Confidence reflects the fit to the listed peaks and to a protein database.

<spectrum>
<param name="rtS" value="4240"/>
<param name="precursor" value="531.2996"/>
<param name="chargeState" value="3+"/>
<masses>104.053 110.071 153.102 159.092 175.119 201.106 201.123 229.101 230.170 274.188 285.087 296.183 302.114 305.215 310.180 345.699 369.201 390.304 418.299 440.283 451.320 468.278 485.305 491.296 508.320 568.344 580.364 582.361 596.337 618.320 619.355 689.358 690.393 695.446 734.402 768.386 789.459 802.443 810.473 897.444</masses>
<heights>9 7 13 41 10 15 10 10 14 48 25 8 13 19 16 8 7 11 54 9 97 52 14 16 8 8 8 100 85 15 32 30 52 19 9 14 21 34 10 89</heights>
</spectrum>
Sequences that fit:
- [TMTpro]-YQWDIMK[TMTpro] (prob. 99%)
PTMs: a TMTpro tag on the N-terminus and a TMTpro tag on K7; Calculated mass: 1590.8725 Da; Intensity explained: 52%; Cleavages seen: 6 of 6; Source protein: Leucine--tRNA ligase, cytoplasmic (Lars1, Q8BMJ2); Residues: 158-164; Organism: Mus musculus; Measured neutral mass: 1590.877 Da; Residues the ladder does not order: none
Fragment ions:
* 451.320 = y1
* 582.361 = y2
* 695.446 = y3
* 810.473 = y4
* 468.278 = b1
* 596.337 = b2
* 897.444 = b4
* 440.283 = a1
* 568.344 = a2
* 302.114 = WD internal
* 104.053 = Imm-M
* 159.092 = Imm-W
* 305.215 = whole tag
Likely co-fragmented peptide: [TMTpro]-WQAVLAQTDVR/3 at m/z 530.97, with y1 175.119, y2 274.188, y5 618.320, b2 619.355, y6 689.358, b3 690.393, b4 789.459, y7 802.443

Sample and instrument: Source organism: Mus musculus. Sample conditions: material: heart. Enzyme used for proteolysis: trypsin. The fragmentation method was HCD, and the measurements were made on Orbitrap Fusion Lumos.